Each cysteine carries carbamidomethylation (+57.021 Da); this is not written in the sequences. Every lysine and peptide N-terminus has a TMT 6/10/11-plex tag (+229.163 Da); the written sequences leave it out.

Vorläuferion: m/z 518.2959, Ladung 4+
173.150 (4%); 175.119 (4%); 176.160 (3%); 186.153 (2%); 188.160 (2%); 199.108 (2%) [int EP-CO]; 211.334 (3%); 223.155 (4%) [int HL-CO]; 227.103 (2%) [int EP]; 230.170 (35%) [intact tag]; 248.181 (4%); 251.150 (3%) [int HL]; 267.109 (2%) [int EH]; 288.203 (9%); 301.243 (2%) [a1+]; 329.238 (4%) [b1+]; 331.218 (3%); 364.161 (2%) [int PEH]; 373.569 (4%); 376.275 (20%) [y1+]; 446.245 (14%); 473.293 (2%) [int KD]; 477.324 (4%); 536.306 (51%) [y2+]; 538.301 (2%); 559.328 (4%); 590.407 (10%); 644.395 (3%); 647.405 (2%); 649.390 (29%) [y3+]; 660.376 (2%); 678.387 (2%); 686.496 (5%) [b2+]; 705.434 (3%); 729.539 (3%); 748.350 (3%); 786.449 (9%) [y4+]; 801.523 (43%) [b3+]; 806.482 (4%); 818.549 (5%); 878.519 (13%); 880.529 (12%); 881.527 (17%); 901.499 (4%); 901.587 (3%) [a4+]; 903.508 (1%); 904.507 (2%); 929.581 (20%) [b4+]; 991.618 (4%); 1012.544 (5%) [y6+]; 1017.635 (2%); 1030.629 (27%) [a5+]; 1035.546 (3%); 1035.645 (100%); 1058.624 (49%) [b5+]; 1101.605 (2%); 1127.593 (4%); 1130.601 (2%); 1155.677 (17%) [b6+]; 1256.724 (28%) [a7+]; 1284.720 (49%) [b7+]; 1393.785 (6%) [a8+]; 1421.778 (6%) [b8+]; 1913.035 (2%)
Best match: VKDQEPEHLCK (0.99)
PTMs: only the fixed ones | Chemical formula: C82[13C]12H155N20[15N]3O26S | Monoisotopic mass: 2069.1548 Da | Error: -0.1 ppm | Bonds covered: 10 of 10 | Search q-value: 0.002 | Measured neutral mass: 2069.154 Da

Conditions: Conditions of this sample: organism: Eulimnogammarus cyaneus; material: whole body; mixed conditions: heat shock (24.6 °C, 24 h), control 6 °C before and after exposition, pooled reference. Peptides were generated by digestion with trypsin. Mass spectrometer: Q Exactive. These are deconvoluted peaks, so an ion of higher charge, the precursor included, can appear at its 1+ m/z.